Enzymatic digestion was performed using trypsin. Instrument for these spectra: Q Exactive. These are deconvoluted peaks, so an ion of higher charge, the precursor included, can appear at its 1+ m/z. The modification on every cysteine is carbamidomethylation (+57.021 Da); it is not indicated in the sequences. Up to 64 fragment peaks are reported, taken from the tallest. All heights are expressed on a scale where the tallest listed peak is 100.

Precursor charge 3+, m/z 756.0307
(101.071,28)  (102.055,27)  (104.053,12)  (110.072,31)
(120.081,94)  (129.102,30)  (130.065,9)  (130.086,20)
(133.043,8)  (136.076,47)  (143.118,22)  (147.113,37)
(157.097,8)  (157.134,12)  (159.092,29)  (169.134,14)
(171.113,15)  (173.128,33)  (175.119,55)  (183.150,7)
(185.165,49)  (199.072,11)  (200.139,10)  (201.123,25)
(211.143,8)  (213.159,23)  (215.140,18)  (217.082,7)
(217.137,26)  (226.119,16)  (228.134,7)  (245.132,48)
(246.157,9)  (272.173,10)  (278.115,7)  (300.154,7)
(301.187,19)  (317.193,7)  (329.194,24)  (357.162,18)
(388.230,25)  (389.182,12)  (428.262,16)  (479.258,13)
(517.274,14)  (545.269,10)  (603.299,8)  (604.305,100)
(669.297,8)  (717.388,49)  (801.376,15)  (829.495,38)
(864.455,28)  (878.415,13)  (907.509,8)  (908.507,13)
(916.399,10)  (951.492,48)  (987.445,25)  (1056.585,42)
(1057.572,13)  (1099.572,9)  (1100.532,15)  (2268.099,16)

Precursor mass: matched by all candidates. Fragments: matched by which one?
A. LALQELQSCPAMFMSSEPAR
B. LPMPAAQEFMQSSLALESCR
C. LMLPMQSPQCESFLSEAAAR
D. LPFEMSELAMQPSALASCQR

Choose C, LMLPMQSPQCESFLSEAAAR.

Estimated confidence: 90%
Fragment assignments: 101.071 [imm Q] | 102.055 [imm E] | 104.053 [imm M] | 120.081 [imm F] | 133.043 [imm C(cam)] | 175.119 [y1+] | 217.137 [a2+] | 245.132 [b2+] | 246.157 [y2+] | 317.193 [y3+] | 357.162 [internal PMQ] | 388.230 [y4+] | 517.274 [y5+] | 604.305 [y6+] | 717.388 [y7+] | 864.455 [y8+] | 951.492 [y9+]